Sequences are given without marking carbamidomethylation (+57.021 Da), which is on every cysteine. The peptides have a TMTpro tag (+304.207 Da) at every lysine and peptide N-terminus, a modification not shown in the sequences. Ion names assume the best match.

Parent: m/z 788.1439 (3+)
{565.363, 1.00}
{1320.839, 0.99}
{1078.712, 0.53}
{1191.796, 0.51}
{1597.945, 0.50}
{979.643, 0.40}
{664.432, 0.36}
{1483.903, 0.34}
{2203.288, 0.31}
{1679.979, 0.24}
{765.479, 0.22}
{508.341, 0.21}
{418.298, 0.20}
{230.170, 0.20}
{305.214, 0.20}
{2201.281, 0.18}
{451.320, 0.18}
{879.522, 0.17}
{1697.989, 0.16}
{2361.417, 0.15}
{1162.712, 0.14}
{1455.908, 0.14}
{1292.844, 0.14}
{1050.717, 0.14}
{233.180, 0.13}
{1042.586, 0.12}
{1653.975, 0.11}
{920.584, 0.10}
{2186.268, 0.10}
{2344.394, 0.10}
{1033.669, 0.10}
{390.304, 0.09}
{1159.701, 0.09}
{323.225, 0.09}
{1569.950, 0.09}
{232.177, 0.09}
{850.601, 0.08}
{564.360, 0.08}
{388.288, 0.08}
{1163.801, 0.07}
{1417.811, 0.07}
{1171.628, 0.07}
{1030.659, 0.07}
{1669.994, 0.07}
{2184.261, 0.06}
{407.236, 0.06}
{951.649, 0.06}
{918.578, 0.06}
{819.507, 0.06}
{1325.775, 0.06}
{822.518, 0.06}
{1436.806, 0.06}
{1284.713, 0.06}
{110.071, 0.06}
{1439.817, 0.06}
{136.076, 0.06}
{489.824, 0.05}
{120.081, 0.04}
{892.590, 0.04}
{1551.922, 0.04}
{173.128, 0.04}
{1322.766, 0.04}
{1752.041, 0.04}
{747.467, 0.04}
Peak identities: 451.320 is y1; 508.341 is y2; 565.363 is y3; 664.432 is y4; 765.479 is y5; 879.522 is y6; 1042.586 is y7; 1171.628 is y8; 1284.713 is y9; 418.298 is b1; 850.601 is b2; 979.643 is b3; 1078.712 is b4; 1191.796 is b5; 1320.839 is b6; 1483.903 is b7; 1597.945 is b8; 747.467 is y5-H2O; 390.304 is a1; 951.649 is a3; 1050.717 is a4; 1163.801 is a5; 1292.844 is a6; 1455.908 is a7; 1569.950 is a8; 136.076 is immonium Y; 305.214 is cleaved tag
Call: IKEVLEYNTVGGK [99%]
Formula: C89[13C]21H183N19[15N]6O30
Error: +0.4 ppm
Share of listed intensity explained: 66%
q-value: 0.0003
Residues whose order the peaks leave open: none

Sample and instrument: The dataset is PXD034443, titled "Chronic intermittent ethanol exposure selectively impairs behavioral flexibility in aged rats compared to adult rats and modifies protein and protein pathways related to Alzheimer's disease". Source organism: Rattus norvegicus. Sample details: material: hippocampus; time: aged (70 weeks old at start); tmt mix: ethanol gavage and water gavage rats; fraction: 13. The proteins were cleaved with trypsin. Acquisition instrument: Q Exactive HF.